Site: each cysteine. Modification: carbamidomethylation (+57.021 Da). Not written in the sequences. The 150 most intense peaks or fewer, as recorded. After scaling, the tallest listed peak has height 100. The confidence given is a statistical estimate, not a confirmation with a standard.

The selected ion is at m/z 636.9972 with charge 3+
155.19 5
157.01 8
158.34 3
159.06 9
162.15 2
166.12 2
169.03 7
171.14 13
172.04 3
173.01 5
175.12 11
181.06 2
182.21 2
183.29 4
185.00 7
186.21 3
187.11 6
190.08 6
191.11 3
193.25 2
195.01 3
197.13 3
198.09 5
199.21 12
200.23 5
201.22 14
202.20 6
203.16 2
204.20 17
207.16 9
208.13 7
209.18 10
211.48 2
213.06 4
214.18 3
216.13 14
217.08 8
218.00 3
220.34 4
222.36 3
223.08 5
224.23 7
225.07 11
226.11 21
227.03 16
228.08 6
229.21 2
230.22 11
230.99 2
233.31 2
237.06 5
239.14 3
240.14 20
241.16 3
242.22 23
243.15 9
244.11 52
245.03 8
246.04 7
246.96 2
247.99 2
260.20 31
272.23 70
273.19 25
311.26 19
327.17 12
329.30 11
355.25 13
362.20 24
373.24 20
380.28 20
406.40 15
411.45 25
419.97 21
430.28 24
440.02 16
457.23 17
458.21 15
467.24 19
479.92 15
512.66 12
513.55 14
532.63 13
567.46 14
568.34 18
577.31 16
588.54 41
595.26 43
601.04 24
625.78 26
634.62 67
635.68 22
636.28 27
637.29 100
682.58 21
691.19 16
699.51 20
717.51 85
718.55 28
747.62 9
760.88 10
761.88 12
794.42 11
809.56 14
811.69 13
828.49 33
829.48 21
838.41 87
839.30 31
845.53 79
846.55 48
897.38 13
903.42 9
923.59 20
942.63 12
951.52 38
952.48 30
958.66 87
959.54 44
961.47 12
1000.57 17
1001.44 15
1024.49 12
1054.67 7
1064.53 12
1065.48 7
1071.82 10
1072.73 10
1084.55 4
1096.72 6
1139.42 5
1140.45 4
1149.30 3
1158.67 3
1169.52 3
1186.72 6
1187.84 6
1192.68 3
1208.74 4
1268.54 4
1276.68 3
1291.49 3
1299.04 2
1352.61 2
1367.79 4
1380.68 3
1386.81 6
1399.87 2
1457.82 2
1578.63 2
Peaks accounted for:
260.20 y2 +LK
373.24 y3 +I
588.54 y5 +NT
717.51 y6 +E
845.53 y7 +Q
958.66 y8 +L
479.92 y8^2
1071.82 y9 +I
1186.72 y10 +D
380.28 b3 +HNQ
467.24 b4 +S
595.26 b5 +Q
838.41 b7 +QD
419.97 b7^2
951.52 b8 +I
1064.53 b9 +L
1192.68 b10 +Q
242.22 y2-H2O
699.51 y6-H2O
828.49 y7-NH3
1054.67 y9-NH3
577.31 b5-H2O
224.23 a2
362.20 b3-H2O or b6^2
839.30 b7 isotope
846.55 y7 isotope
959.54 y8 isotope
1065.48 b9 isotope
Top candidate: HNQSQQDILQENTILK
Assignment confidence: 0.99
PTMs: none | Error: -0.2 ppm | Cleavages seen: 11 of 15 | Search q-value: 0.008 | Order not fixed by the main ion series: H1-Q3, N12-T13, L15-K16

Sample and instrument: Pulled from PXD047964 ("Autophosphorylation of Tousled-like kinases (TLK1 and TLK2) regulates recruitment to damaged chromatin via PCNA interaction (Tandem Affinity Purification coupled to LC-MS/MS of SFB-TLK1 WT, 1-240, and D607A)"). Sample species: Homo sapiens. Sample conditions: strain: HEK293T; material: cells; treatment: tandem affinity purification with SFB-TLK1 bait; extract: streptavidin and S-protein affinity purified complexes. The proteins were cleaved with trypsin. The data come from Orbitrap Fusion Lumos. Fragment tolerance: 0.5 m/z.